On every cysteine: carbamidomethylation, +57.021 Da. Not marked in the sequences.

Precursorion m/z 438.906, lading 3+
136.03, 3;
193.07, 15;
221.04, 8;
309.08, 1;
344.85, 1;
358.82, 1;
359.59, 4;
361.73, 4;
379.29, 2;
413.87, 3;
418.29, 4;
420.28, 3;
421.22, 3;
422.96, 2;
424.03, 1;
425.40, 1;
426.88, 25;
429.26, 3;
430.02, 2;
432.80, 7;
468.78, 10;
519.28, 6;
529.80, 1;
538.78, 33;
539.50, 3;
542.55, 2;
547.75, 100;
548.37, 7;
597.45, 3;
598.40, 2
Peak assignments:
547.75 → y10++
538.78 → y10-H2O++
193.07 → a2
468.78 → y8++
221.04 → b2
519.28 → y9++
418.29 → y7++
361.73 → y6++
136.03 → Imm-Y
Proposed sequence: GYGTTLGNSLR(+10)R(+10), 0.90
Chemical formula: C42[13C]12H91N11[15N]8O18
Share of listed intensity explained: 71%
Bonds covered: 5 of 11
Source protein: DNA-directed RNA polymerase subunit alpha (rpoA, A6QJ66)
Measured neutral mass: 1313.696 Da

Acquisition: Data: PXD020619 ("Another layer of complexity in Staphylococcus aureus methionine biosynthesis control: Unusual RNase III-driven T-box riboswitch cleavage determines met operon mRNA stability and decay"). Sample origin: Staphylococcus aureus subsp. aureus str. Newman. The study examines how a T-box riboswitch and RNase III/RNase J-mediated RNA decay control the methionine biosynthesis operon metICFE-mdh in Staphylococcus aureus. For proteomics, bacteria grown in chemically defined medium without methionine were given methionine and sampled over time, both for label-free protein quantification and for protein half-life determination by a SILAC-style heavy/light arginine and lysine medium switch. Cleavage enzyme: trypsin. Precursor fragmentation: CID. Fragment tolerance: 0.5 m/z.